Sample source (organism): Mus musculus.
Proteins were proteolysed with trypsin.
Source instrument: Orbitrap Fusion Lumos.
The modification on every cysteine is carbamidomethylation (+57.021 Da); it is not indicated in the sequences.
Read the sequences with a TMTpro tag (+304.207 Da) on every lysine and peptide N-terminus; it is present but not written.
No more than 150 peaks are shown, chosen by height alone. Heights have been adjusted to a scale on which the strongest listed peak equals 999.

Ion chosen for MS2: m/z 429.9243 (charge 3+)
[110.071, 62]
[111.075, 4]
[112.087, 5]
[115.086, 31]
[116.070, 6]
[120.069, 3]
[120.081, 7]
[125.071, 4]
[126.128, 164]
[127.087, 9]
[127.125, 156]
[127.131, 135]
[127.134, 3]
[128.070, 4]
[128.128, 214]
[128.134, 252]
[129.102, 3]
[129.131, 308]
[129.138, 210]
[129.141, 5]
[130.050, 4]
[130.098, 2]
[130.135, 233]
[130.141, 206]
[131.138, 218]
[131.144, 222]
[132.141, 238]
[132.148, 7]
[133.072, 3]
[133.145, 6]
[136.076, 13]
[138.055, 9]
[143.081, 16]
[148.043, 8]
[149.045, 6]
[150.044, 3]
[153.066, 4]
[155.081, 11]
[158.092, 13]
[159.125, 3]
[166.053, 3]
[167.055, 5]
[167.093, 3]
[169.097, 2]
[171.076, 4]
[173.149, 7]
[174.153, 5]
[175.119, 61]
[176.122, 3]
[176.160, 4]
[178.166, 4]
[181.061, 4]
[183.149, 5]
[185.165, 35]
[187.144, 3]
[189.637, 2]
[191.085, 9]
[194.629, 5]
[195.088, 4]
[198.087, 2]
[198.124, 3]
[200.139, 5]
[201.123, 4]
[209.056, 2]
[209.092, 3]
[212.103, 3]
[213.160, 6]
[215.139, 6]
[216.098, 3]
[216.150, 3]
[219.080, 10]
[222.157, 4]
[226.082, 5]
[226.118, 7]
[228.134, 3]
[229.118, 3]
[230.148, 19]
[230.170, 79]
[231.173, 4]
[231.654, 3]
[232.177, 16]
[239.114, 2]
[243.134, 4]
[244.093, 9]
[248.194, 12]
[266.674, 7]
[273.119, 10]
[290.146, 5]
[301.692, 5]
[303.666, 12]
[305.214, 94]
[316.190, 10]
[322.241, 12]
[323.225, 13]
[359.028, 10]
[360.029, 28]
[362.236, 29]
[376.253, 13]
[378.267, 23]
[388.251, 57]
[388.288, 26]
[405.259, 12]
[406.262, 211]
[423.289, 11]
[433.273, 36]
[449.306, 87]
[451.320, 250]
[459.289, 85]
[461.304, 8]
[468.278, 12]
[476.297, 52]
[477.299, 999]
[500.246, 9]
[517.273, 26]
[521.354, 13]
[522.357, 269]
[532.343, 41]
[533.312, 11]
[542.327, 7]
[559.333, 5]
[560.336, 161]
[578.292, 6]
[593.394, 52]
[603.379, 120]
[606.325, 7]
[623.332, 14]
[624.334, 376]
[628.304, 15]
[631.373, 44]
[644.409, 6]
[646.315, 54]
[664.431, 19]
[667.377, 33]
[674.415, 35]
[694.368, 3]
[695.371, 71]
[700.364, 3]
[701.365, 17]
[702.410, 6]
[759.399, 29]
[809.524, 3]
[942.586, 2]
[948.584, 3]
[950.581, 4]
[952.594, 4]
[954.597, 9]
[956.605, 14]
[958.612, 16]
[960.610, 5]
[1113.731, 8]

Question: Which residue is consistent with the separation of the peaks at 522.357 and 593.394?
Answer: The gap is 71.037, which matches alanine (A), residue mass 71.037.

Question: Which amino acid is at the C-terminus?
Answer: K, lysine.

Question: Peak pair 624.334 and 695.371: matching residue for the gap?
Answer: Difference 71.037, in line with alanine (A) (residue mass 71.037).

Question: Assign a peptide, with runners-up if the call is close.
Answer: TAM[Oxidation]AAAK
Confidence: 99%

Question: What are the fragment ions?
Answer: y1 at 451.320, y2 at 522.357, y3 at 593.394, y4 at 664.431, b1 at 406.262, b2 at 477.299, b3 at 624.334, b4 at 695.371, b2-H2O at 459.289, b3-CH4SO at 560.336, b3-H2O at 606.325, b4-CH4SO at 631.373, b5-CH4SO at 702.410, a1 at 378.267, a2 at 449.306, a4 at 667.377, internal AA-CO at 115.086, internal AA at 143.081, internal AM[Oxidation]-CO at 191.085, internal AM[Oxidation] at 219.080, cleaved tag at 305.214, reporter ion at 126.128, reporter ion at 127.125, reporter ion at 127.131, reporter ion at 127.134, reporter ion at 128.128, reporter ion at 128.134, reporter ion at 129.131, reporter ion at 129.138, reporter ion at 129.141, reporter ion at 130.135, reporter ion at 130.141, reporter ion at 131.138, reporter ion at 131.144, reporter ion at 132.141, reporter ion at 132.148, reporter ion at 133.145

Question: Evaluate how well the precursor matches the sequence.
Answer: Error in ppm: -0.2 (calculated m/z 429.9244).